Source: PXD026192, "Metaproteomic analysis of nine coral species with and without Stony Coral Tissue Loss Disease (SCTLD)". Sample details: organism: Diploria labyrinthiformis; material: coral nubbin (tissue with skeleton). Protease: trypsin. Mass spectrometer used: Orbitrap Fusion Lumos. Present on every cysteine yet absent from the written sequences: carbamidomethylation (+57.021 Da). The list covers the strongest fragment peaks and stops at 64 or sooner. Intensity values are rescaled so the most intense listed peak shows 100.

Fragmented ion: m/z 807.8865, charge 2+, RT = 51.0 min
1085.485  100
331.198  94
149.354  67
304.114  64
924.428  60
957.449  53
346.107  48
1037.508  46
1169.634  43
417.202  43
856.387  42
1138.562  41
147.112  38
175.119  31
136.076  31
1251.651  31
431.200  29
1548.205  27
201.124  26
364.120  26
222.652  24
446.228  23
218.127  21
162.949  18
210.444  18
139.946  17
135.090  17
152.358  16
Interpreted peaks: {"y1 +K": 147.112, "y3 +PS": 331.198, "y4 +D": 446.228, "y8": 924.428, "y9 +L": 1037.508, "y10 +T": 1138.562, "y11 +I": 1251.651, "b3 +ESM(ox)": 364.120, "b3-H2O": 346.107, "imm. Y": 136.076}
Matches: {"ESM(ox)ITLDYTVDPSK": 0.99}
Elemental formula: C69H111N15O27S
Mass error: +5.6 ppm
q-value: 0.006
Observed mass: 1613.758 Da